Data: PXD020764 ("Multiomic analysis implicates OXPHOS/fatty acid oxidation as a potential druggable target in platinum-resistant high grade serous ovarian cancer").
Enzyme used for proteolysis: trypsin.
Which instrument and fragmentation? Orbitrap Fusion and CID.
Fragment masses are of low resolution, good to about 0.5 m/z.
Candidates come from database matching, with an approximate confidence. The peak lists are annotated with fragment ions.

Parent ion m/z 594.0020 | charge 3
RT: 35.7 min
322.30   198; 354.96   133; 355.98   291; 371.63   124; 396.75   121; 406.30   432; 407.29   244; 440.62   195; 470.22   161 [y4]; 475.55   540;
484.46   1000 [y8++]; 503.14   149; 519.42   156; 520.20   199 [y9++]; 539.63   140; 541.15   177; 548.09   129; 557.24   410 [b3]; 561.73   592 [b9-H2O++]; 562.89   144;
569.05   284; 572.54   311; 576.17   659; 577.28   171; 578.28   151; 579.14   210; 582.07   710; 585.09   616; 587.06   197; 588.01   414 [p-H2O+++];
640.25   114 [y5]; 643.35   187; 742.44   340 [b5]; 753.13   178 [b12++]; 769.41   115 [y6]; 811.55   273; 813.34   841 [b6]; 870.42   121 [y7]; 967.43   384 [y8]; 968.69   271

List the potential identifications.
(tmt)-ITIGQAPTEK(ac)GHTR 99%

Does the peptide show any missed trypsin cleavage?
No.